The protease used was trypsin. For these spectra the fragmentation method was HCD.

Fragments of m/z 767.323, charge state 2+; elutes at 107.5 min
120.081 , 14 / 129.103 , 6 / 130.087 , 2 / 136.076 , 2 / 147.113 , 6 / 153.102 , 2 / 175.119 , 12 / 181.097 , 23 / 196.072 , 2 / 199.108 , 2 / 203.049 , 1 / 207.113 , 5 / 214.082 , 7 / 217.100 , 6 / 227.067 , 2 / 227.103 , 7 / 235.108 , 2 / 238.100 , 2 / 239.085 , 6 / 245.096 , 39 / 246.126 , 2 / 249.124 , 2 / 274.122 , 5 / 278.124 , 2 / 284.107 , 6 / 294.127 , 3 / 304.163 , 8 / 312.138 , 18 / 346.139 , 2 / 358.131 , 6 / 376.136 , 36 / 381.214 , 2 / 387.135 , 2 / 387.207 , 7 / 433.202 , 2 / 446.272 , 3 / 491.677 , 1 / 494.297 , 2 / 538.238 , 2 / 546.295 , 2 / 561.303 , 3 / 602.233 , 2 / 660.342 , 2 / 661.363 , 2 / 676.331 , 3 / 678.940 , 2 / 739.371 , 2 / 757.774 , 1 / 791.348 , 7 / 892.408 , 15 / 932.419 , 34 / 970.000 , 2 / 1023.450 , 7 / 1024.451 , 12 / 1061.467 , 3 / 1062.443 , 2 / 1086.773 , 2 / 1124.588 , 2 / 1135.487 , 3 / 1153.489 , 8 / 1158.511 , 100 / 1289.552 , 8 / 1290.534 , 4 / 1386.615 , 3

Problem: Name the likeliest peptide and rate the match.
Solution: M[+15.9949]PMPEPC[+57.0215]ELEER
Match confidence: 99%

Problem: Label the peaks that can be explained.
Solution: y1 175.119, b2-CH4SO 181.097, internal PE-CO 199.108, a2 217.100, internal PE 227.103, b2 245.096, y2 304.163, b3-CH4SO 312.138, b3-H2O 358.131, b3 376.136, internal EPC[+57.0215] 387.135, y3 433.202, b5-CH4SO 538.238, y4 546.295, b5 602.233, y7 932.419, y8 1061.467, y9 1158.511, y10 1289.552, y11 1386.615

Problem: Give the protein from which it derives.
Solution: Formin-like protein 3 (FMNL3, Q8IVF7), residues 26 to 37.

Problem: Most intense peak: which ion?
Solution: m/z 1158.511, ion y9, the last 9 residues (PEPCELEER), charge 1+.